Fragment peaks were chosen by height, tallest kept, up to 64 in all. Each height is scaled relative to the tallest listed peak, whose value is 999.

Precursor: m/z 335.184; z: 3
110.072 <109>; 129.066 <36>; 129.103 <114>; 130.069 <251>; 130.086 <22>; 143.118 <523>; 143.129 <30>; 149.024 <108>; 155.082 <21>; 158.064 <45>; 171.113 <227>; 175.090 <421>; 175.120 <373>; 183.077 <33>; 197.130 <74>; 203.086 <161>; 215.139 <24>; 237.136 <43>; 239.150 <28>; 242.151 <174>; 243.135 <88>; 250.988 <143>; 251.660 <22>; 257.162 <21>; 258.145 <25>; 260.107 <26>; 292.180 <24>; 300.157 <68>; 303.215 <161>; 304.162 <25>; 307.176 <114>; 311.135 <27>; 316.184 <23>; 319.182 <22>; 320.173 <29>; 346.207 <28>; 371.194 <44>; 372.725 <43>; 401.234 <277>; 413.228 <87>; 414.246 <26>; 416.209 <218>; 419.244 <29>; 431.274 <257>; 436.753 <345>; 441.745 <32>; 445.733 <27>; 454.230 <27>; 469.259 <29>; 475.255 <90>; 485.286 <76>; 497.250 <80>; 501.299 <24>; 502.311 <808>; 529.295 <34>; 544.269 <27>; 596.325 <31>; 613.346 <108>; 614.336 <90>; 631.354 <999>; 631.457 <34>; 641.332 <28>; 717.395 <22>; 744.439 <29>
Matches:
  MAGLEAQKR, firm, 99%
Modifications: none
Formula: C41H74N14O13S
Calculated monoisotopic mass: 1002.5280 Da
Protein match: Tyrosine-protein phosphatase non-receptor type 14 (PTPN14, Q15678)
Location: 855-863
Measured neutral mass: 1002.530 Da
Order taken from the database: none
Annotated peaks:
y(1)	175.120
y(2)	303.215
y(3)	431.274
y(4)	502.311
y(4)++	251.660
y(5)	631.354
y(5)++	316.184
y(6)	744.439
y(6)++	372.725
y(7)++	401.234
y(8)++	436.753
b(2)	203.086
b(3)	260.107
y(3)-NH3	414.246
y(4)-NH3	485.286
y(5)-H2O	613.346
y(5)-H2O++	307.176
a(2)	175.090
internal-AG	129.066
internal-GL-CO	143.118
internal-GL	171.113
internal-LE-CO	215.139
internal-AGL	242.151
internal-LE	243.135
internal-QK	257.162
internal-GLE	300.157
internal-AGLE	371.194

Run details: Species of origin: Homo sapiens. Enzymatic digestion was performed using trypsin. Note that fragmentation was by HCD.